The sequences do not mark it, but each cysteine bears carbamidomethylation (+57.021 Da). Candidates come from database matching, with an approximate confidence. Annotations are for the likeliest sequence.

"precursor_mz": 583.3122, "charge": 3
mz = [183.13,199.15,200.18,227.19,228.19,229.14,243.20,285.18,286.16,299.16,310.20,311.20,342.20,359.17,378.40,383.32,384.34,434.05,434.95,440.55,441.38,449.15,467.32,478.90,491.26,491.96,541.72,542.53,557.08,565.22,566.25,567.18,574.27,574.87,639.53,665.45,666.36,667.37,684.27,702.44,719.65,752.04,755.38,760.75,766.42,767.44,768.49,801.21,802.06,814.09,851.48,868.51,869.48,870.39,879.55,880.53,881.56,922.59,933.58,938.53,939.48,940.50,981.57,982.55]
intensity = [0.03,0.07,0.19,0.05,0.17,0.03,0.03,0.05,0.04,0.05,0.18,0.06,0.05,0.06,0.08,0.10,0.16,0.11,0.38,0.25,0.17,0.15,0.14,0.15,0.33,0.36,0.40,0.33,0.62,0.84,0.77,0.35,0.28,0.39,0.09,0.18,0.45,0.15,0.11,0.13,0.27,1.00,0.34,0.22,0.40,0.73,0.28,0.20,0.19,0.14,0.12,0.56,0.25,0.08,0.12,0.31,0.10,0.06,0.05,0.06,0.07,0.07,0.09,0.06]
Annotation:
- y2 +YK, 310.20
- y5 +N(deam)QL, 666.36
- y6 +T, 767.44
- y6^2, 384.34
- y7 +L, 880.53
- b2 +NI, 228.19
- b3 +N, 342.20
- b5^2 +VQ, 285.18
- b6 +D, 684.27
- b7 +A, 755.38
- b7^2, 378.40
- b8 +L, 868.51
- b8^2, 434.95
- b9 +L, 981.57
- b9^2, 491.26
- b10^2 +T, 541.72
- b8-NH3, 851.48
- a2, 200.18
- y6+i, 768.49
- b8+i, 869.48
- y7+i, 881.56
- b9+i, 982.55
First choice: NINVQDALLTN(deam)QLYK (prob. 65%); alternatively NINVQDALLTNQ(deam)LYK (prob. 30%)
The doubt is over which residue is modified.
Source protein: Transcription regulatory protein SNF2 (SNF2, P22082)
Residues: 573-587
Precursor neutral mass: 1746.915 Da

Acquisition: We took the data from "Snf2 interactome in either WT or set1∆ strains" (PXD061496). The biological source of the sample is Saccharomyces cerevisiae. The sample: material: Snf2-GFP affinity purification; extract: GFP nanobody pull-down, in-gel trypsin digest. The proteins underwent trypsin digestion. The instrument used was Orbitrap Fusion. Fragment masses are of low resolution, good to about 0.5 m/z.